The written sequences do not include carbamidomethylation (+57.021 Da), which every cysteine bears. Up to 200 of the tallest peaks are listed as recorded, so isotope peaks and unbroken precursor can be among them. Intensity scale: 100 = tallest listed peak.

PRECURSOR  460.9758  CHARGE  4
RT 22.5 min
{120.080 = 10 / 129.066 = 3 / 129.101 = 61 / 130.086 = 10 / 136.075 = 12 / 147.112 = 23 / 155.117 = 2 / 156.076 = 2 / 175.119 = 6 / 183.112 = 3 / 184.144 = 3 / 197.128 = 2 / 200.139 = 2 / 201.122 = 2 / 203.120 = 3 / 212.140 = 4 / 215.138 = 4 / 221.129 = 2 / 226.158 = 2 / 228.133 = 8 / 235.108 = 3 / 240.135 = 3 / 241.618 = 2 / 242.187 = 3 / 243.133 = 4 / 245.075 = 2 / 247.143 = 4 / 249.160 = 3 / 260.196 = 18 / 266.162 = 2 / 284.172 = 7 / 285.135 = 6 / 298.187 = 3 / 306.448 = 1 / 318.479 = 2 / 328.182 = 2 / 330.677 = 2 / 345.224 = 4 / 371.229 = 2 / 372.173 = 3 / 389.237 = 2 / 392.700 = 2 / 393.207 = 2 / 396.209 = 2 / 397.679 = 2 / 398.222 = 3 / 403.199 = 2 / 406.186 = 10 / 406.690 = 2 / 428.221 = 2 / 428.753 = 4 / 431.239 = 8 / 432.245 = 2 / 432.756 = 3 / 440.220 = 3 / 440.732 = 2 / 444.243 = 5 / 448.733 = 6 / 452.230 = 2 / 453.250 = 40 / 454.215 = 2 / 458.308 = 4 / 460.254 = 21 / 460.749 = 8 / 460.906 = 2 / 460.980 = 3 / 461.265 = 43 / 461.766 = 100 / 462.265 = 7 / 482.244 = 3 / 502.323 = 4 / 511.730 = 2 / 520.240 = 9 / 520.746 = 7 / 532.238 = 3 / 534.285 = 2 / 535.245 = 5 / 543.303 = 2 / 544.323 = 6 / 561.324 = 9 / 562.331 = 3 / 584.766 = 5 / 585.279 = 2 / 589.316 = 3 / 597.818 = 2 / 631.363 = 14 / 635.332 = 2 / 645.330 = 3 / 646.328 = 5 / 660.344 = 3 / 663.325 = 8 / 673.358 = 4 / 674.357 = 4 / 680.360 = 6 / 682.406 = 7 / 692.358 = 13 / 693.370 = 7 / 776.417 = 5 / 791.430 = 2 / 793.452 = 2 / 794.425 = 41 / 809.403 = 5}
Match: SKEHSQNLDEELFHK 0.99
Theoretical neutral mass: 1839.8751 Da
Mass error: -0.6 ppm
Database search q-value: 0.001
Taxon: Caenorhabditis elegans
Neutral mass: 1839.874 Da
Residues the ladder does not order: K2-H4, Q6-N7, L8-D9
Fragment matches: 147.11 y1 +K, 284.17 y2 +H, 431.24 y3 +F, 544.32 y4 +L, 673.36 y5 +E, 585.28 y14+++, 482.24 b4, 241.62 b4++, 285.14 b5++ +S, 406.19 b7++ +QN, 520.24 b9++ +LD, 584.77 b10++ +E, 129.10 y1-H2O, 130.09 y1-NH3, 266.16 y2-H2O, 328.18 y5-H2O++, 392.70 y6-H2O++, 397.68 b7-NH3++, 454.22 b8-NH3++, 511.73 b9-NH3++, 372.17 internal-EEL, 120.08 immonium F, 406.69 b7++ isotope, 432.25 y3 isotope, 520.75 b9++ isotope

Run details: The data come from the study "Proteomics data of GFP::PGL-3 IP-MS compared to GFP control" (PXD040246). Sample organism: Caenorhabditis elegans. Recorded for this sample: material: embryos; treatment: heat stress (26 °C); extract: GFP-Trap immunoprecipitation. Proteolysis was carried out with trypsin. Instrument: Orbitrap Exploris 480 (fragmentation by HCD).